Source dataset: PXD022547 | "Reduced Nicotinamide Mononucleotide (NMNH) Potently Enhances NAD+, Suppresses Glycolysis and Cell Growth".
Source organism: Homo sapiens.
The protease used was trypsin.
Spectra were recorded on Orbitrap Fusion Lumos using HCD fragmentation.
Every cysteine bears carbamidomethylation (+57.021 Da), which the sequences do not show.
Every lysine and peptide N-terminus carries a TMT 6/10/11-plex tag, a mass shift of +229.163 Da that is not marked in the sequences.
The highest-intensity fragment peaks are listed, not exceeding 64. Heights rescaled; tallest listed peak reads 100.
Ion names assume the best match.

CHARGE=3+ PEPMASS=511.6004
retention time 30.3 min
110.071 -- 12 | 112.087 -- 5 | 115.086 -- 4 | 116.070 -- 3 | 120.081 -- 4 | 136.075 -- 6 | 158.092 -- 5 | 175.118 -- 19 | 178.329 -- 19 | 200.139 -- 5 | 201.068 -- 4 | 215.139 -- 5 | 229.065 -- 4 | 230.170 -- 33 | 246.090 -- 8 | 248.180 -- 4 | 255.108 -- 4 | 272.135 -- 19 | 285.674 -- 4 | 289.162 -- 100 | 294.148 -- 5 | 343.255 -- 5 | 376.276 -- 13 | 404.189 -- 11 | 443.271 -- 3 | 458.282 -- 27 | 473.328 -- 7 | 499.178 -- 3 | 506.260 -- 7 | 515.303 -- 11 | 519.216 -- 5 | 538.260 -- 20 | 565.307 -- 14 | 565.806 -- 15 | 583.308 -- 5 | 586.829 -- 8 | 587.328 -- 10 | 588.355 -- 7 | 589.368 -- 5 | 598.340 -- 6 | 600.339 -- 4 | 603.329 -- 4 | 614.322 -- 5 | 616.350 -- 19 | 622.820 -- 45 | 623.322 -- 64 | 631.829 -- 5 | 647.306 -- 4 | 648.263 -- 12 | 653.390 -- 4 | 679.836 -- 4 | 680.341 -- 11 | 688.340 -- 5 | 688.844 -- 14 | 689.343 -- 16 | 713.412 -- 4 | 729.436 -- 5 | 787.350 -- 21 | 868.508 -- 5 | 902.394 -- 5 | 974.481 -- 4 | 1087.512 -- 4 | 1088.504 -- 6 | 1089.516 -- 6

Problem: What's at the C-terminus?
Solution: It is arginine (R).

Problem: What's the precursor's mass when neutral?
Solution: Taking the proton mass 1.00728 off the m/z and then multiplying by 3 gives 1531.779 Da.

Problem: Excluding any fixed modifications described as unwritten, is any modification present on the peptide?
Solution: Yes, deamidation on N2.

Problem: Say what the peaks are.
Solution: 175.12 is y(1), 289.16 is y(2), 404.19 is y(3), 519.22 is y(4), 648.26 is y(5), 538.26 is y(9)²⁺, 343.26 is b(1), 458.28 is b(2), 515.30 is b(3), 616.35 is b(4), 729.44 is b(5), 443.27 is b(6)²⁺, 565.31 is b(8)²⁺, 622.82 is b(9)²⁺, 679.84 is b(10)²⁺, 158.09 is y(1)-NH3, 272.14 is y(2)-NH3, 598.34 is b(4)-H2O, 868.51 is b(6)-NH3, 588.36 is a(4), 215.14 is int. TL, 112.09 is immonium R-NH3, 230.17 is cleaved tag, 565.81 is b(8)²⁺ isotope, 623.32 is b(9)²⁺ isotope

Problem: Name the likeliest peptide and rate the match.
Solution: LN[Deamidated]GTLREDDNR (prob. 99%)

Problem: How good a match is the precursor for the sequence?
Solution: The computed m/z is 511.6004; the error is therefore 0.0 ppm.

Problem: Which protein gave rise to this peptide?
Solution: Splicing factor 1 (SF1, Q15637), residues 250 to 260.

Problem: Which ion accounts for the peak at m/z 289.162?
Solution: m/z 289.162 is assigned as y(2), that is, the last 2 residues (NR), charge 1+.

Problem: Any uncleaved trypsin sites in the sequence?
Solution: Yes, 1: after R6.